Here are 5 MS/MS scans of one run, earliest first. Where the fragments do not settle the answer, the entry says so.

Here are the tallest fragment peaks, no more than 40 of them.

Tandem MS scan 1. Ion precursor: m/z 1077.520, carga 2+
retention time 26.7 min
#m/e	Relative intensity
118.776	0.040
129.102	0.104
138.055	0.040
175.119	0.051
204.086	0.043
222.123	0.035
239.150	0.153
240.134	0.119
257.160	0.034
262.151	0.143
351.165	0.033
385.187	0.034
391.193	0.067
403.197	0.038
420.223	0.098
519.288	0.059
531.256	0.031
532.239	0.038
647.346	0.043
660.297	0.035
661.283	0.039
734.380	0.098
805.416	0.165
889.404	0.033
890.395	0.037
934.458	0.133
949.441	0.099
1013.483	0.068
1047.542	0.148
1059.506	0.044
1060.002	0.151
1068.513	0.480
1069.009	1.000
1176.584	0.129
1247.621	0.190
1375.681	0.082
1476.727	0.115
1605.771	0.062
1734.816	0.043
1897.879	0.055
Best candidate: QKYEETQAELEASQKESR
Posterior probability: 99%
Share of listed intensity explained: 88%; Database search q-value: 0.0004; Species: Mus musculus
Annotation: {"175.119": "y1", "239.150": "b2-18", "240.134": "b2-17", "257.160": "b2", "262.151": "y2", "391.193": "y3", "403.197": "b3-17", "420.223": "b3", "519.288": "y4", "531.256": "b4-18", "532.239": "b4-17", "647.346": "y5", "660.297": "b5-18", "661.283": "b5-17", "734.380": "y6", "805.416": "y7", "889.404": "b7-18", "890.395": "b7-17", "934.458": "y8", "949.441": "y16^2+", "1013.483": "y17^2+", "1047.542": "y9", "1068.513": "p-18^2+", "1069.009": "p-17^2+", "1176.584": "y10", "1247.621": "y11", "1375.681": "y12", "1476.727": "y13", "1605.771": "y14", "1734.816": "y15", "1897.879": "y16"}

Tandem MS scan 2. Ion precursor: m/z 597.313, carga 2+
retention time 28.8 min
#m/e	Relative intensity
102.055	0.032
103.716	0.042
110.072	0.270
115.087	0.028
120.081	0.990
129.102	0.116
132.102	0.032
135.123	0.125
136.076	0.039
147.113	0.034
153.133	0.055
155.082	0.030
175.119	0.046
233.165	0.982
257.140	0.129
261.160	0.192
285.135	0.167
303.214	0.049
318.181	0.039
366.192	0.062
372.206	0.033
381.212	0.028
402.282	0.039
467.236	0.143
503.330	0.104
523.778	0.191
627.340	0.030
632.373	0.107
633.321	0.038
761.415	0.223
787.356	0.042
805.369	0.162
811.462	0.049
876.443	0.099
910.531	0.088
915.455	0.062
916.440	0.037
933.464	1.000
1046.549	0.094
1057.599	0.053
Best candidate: FLGDEETVRK
Posterior probability: 99%
Share of listed intensity explained: 76%; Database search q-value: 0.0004
Annotation: {"102.055": "E immonium", "120.081": "F immonium", "129.102": "y1-18", "147.113": "y1", "233.165": "a2", "261.160": "b2", "303.214": "y2", "318.181": "b3", "372.206": "y6-18^2+", "381.212": "y6^2+", "402.282": "y3", "467.236": "y8^2+", "503.330": "y4", "523.778": "y9^2+", "632.373": "y5", "761.415": "y6", "876.443": "y7", "915.455": "y8-18", "916.440": "y8-17", "933.464": "y8", "1046.549": "y9"}

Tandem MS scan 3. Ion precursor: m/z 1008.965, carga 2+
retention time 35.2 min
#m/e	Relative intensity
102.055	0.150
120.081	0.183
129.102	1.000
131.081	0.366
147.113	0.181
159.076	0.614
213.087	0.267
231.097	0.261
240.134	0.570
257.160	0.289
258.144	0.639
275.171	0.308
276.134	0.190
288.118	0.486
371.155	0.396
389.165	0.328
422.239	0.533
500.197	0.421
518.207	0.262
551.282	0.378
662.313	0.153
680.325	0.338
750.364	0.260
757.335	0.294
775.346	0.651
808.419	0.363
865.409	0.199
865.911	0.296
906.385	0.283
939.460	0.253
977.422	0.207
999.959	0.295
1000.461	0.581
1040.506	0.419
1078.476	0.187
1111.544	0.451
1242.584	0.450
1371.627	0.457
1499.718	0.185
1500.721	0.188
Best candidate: SAETEKEMATMKEEFQK
Posterior probability: 99%
Share of listed intensity explained: 96%; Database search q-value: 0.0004
Annotation: {"102.055": "E immonium", "120.081": "F immonium", "129.102": "y1-18", "131.081": "a2", "147.113": "y1", "159.076": "b2", "213.087": "ET-18 internal", "231.097": "ET internal", "257.160": "y2-18", "258.144": "y2-17", "275.171": "y2", "276.134": "FQ internal", "288.118": "b3", "371.155": "b4-18", "389.165": "b4", "422.239": "y3", "500.197": "b5-18", "518.207": "b5", "551.282": "y4", "662.313": "y5-18", "680.325": "y5", "750.364": "y12^2+", "757.335": "b7-18", "775.346": "b7", "808.419": "y6", "865.409": "y14^2+", "865.911": "y14^2+ isotope", "906.385": "b8", "939.460": "y7", "977.422": "b9", "999.959": "p-18^2+", "1000.461": "p-18^2+ isotope", "1040.506": "y8", "1078.476": "b10", "1111.544": "y9", "1242.584": "y10", "1371.627": "y11", "1499.718": "y12", "1500.721": "y12 isotope"}

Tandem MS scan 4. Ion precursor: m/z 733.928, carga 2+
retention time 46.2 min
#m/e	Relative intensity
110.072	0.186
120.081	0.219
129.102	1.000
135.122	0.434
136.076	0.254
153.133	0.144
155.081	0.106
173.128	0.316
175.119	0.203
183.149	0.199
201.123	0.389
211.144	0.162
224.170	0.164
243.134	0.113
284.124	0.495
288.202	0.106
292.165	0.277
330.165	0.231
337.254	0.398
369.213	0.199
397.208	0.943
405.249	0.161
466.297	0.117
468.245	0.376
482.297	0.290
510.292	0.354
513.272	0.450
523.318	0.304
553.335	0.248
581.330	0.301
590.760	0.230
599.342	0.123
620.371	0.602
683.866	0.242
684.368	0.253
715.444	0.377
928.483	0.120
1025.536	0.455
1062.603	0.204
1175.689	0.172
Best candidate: YKISVTDTVSILK
Posterior probability: 60%
Runners-up: another sequence or form (confidence 40%)
Annotation: {"129.102": "y1-18", "136.076": "Y immonium", "292.165": "b2", "405.249": "b3", "1062.603": "y10", "1175.689": "y11"}

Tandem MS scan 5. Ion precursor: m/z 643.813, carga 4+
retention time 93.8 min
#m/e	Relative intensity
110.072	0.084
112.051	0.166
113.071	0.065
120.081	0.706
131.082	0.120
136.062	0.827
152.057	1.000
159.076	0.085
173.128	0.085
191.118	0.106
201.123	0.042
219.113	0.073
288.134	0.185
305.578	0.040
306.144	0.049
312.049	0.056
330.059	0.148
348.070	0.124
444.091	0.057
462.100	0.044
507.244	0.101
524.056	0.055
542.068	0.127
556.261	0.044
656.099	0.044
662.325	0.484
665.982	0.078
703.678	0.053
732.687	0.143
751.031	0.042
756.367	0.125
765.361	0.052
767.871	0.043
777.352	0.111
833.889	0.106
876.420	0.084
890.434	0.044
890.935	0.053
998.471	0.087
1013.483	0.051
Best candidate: GTFASLSELHC(+57.02)DKLHVDPENFR
Posterior probability: 99%
Share of listed intensity explained: 53%; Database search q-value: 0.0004
Annotation: {"110.072": "H immonium", "120.081": "F immonium", "131.082": "a2", "159.076": "b2", "173.128": "SL-28 internal", "191.118": "FA-28 internal", "201.123": "SL internal", "219.113": "FA internal", "288.134": "b3-18", "306.144": "b3", "507.244": "y8^2+", "556.261": "y13^3+", "662.325": "y5", "665.982": "y16^3+", "703.678": "y17^3+", "732.687": "y18^3+", "756.367": "y19^3+", "765.361": "y12^2+", "777.352": "y6", "833.889": "y13^2+", "876.420": "y7", "890.434": "y14^2+", "890.935": "y14^2+ isotope", "998.471": "y16^2+", "1013.483": "y8"}

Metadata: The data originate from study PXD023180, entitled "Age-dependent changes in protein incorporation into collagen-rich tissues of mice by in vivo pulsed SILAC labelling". The sample material stems from Mus musculus. Conditions of this sample: treatment: pulsed SILAC heavy lysine diet. Enzymatic digestion was performed using trypsin. Fragmentation = HCD.